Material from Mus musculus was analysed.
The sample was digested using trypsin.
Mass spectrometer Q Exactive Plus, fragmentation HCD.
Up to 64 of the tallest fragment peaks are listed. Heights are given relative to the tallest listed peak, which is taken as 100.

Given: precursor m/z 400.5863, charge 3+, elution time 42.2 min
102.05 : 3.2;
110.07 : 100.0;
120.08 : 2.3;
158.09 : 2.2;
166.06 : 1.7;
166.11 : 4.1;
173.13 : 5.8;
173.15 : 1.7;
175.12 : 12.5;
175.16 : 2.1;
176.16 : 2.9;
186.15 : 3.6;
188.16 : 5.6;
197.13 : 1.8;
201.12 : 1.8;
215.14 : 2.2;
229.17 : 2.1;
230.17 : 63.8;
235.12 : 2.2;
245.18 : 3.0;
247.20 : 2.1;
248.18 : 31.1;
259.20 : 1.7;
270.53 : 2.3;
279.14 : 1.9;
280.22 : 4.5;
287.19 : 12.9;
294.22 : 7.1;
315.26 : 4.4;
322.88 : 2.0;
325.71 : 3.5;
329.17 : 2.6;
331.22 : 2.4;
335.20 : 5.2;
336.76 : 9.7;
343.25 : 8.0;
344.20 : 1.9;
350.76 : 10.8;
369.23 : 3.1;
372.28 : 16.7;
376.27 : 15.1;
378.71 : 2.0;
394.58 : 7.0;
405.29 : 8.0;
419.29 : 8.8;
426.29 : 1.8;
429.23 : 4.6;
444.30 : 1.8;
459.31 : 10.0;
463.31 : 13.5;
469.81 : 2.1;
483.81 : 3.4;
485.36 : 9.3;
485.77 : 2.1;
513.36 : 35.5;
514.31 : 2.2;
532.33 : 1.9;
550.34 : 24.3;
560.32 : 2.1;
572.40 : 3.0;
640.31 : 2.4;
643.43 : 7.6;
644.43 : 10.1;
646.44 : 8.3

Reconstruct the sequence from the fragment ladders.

For precursor m/z 400.5863 and charge 3+: neutral mass 1198.737 Da.

Reading the y ions from the C-terminus, with water plus a proton (19.018) as the start:
y1 376.27: +357.25 = K(+229.16)
y2 463.31: +87.04 = S
y3 550.34: +87.03 = S
Mass difference, last y ion to MH+: 649.40 = an open gap

b series read N-terminus first; origin at a proton (1.007):
b1 287.19: +286.18 = G with the terminal +229.16
b3 513.36: +226.17 = a mass that would fit L/I + L/I

Between the cleavages of b 513.36 and y 550.34, by the precursor mass: 137.05 = H

These steps get as far as (tmt)-G[gap 226.17]HSSK(tmt), leaving the gaps open.

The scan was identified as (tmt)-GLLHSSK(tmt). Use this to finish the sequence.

226.17 Da is LL, whose residues add up to 226.168.
Total: 1198.744 Da calculated, 1198.737 Da from the precursor.

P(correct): 95%
Annotated peaks:
H immonium	110.07
cleaved tag	230.17
a1	259.20
b1	287.19
b4^2+	325.71
y4-18^2+	335.20
y4^2+	344.20
b5^2+	369.23
a2	372.28
y1	376.27
p-18^3+	394.58
y2	463.31
a3	485.36
b3	513.36
y3-18	532.33
y3	550.34